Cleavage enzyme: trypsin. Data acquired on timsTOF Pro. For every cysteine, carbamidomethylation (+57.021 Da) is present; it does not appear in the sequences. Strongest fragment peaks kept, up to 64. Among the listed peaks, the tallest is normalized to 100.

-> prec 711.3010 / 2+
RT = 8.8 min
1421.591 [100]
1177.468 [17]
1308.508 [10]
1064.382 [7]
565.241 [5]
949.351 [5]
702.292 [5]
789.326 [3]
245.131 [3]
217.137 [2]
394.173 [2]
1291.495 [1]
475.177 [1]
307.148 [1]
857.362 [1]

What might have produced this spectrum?
  IMIDCSHGNSCK [0.99]

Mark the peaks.
217.137 -> a2; 245.131 -> b2; 394.173 -> y3; 475.177 -> y8^2; 565.241 -> y5; 702.292 -> y6; 789.326 -> y7; 857.362 -> b7; 949.351 -> y8; 1064.382 -> y9; 1177.468 -> y10; 1291.495 -> y11-NH3; 1308.508 -> y11; 1421.591 -> parent

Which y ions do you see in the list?
y3, y5, y6, y7, y8, y9, y10 and y11.